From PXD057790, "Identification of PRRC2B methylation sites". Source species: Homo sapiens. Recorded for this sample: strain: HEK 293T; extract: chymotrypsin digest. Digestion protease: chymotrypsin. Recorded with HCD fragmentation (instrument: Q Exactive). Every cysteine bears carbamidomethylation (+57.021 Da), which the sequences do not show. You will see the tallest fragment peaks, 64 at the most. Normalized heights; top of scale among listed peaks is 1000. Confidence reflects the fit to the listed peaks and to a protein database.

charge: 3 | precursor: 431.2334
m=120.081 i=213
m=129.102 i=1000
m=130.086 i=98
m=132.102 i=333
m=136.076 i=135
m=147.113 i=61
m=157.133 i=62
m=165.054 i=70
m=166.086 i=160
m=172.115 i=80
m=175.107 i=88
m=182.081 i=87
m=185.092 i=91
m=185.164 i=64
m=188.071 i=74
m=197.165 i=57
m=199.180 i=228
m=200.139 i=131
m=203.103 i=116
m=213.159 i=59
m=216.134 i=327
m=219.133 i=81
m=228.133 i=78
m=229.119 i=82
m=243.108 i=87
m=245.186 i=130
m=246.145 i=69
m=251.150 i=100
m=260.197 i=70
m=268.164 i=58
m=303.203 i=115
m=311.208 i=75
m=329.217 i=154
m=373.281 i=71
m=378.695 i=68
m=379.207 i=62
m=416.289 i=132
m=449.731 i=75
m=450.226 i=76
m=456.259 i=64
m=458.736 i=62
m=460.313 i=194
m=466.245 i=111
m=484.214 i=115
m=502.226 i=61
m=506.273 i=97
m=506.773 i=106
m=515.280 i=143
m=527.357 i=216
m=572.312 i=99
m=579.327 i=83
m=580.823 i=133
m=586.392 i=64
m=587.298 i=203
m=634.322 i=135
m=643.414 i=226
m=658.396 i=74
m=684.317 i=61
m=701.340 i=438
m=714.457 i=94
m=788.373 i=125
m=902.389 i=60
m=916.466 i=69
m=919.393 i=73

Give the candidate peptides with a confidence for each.
MIRGENMSKIL, probability 99%

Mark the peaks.
701.340 b6, 132.102 y1, 587.298 b5, 460.313 y4, 329.217 internal SKI, 515.280 y9-H2O 2+, 580.823 y10 2+, 245.186 y2, 572.312 y10-NH3 2+, 311.208 internal SKI-H2O, 373.281 y3, 456.259 internal IRGE, 684.317 b6-NH3, 902.389 b8-NH3

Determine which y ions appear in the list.
y1, y2, y3, y4 and y10.

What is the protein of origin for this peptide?
Asparagine--tRNA ligase, cytoplasmic (NARS1, O43776), residues 236 to 246.

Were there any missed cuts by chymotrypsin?
No missed cleavages.